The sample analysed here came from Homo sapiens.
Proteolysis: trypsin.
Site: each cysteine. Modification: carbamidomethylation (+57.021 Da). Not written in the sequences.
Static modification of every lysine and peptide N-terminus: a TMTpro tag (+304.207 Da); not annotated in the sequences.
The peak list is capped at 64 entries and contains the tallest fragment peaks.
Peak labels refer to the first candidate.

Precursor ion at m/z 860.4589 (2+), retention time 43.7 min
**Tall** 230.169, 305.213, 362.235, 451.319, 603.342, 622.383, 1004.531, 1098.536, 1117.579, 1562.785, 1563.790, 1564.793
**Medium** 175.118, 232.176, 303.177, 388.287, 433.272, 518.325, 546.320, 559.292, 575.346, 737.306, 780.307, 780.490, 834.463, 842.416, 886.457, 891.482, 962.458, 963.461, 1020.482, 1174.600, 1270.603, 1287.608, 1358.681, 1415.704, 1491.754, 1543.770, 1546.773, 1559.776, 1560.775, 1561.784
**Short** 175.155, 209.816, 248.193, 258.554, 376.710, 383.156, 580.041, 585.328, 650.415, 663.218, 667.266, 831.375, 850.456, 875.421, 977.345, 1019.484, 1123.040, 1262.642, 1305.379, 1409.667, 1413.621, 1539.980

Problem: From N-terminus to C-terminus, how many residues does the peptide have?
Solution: Number of residues: 12.

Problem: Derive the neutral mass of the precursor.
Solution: In daltons, 1718.903, from (m/z − 1.00728) × 2.

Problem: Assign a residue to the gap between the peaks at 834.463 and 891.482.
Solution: The gap is 57.019, which matches glycine (G), residue mass 57.021.

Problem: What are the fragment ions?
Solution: [(451.319, "y1+"), (622.383, "y3+"), (834.463, "y5+"), (891.482, "y6+"), (1004.531, "y7+"), (1117.579, "y8+"), (559.292, "y8++"), (1174.600, "y9+"), (1358.681, "y11+"), (362.235, "b1+"), (546.320, "b3+"), (603.342, "b4+"), (886.457, "b7+"), (1098.536, "b9+"), (585.328, "b4-H2O+"), (518.325, "a3+"), (575.346, "a4+"), (383.156, "int P[+15.9949]GPD"), (305.213, "intact tag")]

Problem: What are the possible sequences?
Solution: GPSGP[+15.9949]P[+15.9949]GPDGNK, 90%

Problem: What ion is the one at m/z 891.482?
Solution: Ion y6+ is the peak at m/z 891.482: the last 6 residues (GPDGNK), charge 1+.